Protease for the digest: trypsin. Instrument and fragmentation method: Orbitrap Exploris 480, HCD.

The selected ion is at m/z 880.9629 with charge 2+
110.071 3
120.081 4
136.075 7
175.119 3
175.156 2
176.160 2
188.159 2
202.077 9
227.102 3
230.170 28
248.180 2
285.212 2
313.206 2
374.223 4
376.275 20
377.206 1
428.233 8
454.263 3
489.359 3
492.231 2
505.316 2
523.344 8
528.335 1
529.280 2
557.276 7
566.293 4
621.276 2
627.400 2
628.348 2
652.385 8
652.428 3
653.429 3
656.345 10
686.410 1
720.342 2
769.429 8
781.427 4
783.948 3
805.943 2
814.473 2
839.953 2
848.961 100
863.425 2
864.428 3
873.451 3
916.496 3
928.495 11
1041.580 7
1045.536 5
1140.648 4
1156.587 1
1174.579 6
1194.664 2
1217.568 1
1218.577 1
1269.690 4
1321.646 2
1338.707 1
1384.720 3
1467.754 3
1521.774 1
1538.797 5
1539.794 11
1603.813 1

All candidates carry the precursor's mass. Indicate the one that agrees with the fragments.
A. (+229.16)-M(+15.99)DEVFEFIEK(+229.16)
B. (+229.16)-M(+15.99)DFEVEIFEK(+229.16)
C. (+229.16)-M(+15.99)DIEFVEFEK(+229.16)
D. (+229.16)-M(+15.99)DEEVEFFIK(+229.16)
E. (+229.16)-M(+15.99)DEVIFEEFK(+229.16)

E
b and y ions matched in the spectrum: 10 for A, 7 for B, 9 for C, 8 for D and 13 for E.

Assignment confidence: 99%
Marked peaks: [(376.275, "y1"), (523.344, "y2"), (652.385, "y3"), (781.427, "y4"), (928.495, "y5"), (1041.580, "y6"), (1140.648, "y7"), (1269.690, "y8"), (1384.720, "y9"), (377.206, "b1"), (492.231, "b2"), (621.276, "b3"), (720.342, "b4"), (428.233, "b2-CH4SO"), (557.276, "b3-CH4SO"), (656.345, "b4-CH4SO"), (769.429, "b5-CH4SO"), (916.496, "b6-CH4SO"), (1045.536, "b7-CH4SO"), (1174.579, "b8-CH4SO"), (1321.646, "b9-CH4SO"), (848.961, "p-CH4SO++"), (120.081, "imm(F)"), (230.170, "tag ion")]